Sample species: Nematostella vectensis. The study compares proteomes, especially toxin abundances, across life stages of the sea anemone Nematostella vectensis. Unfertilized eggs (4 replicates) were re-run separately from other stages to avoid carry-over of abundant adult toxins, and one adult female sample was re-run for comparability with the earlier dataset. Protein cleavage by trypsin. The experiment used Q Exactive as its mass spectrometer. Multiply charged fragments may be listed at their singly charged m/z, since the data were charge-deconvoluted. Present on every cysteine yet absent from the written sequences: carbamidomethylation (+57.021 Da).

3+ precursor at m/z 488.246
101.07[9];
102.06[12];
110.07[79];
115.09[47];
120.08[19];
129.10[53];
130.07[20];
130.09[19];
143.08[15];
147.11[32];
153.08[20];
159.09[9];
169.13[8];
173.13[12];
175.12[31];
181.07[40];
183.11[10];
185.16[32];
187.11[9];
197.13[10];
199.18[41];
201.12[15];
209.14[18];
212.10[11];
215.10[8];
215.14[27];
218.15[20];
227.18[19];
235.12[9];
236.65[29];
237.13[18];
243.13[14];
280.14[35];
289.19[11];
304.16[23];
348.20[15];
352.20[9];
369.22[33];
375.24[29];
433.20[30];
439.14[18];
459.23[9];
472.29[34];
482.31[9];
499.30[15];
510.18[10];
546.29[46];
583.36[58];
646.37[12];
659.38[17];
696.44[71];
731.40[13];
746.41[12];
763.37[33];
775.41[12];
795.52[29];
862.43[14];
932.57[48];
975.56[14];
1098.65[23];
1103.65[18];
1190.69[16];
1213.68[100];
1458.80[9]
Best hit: LNDKDMSLLEER
Posterior probability: 90%
Elemental formula: C60H103N17O23S | Bonds covered: 6 of 11 | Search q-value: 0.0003 | Source protein: TOG domain-containing protein (NEMVEDRAFT_v1g183698, A7RZB8) | Residues: 1377-1388 | Protein's organism: Nematostella vectensis | Neutral mass: 1461.716 Da | Order not fixed by the main ion series: L1-M6
Identified fragments:
102.06: imm E
175.12: y1
304.16: y2
433.20: y3
459.23: b8²⁺
546.29: y4
659.38: y5
746.41: y6